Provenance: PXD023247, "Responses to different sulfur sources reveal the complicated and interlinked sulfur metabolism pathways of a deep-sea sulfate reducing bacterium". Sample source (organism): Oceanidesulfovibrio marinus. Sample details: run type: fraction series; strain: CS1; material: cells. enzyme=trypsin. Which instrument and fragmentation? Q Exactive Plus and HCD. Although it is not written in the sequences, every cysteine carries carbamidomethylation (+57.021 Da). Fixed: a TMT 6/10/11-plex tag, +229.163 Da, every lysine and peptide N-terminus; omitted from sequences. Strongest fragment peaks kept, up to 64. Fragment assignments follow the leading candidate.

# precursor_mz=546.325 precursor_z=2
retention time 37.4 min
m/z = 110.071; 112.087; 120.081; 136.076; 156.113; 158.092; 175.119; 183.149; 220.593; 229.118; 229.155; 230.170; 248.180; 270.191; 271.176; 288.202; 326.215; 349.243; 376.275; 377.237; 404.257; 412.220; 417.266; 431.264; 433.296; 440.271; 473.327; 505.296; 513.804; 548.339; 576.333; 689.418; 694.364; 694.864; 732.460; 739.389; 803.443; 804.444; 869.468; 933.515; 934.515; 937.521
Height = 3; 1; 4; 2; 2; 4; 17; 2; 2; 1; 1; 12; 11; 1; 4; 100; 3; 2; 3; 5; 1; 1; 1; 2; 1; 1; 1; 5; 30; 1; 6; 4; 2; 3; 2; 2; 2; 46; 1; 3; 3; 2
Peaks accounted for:
175.119: y1 +R
288.202: y2 +I
377.237: b1 +F
505.296: b2 +Q
576.333: b3 +A
689.418: b4 +L
804.444: b5 +D
158.092: y1-NH3
270.191: y2-H2O
271.176: y2-NH3
349.243: a1
548.339: a3
229.118: LD internal
112.087: imm R-NH3
120.081: imm F
230.170: tag ion
Top candidate: FQALDIR (very high)
Modified residues: only the fixed ones
Matched intensity: 71%
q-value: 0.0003
Order taken from the database: none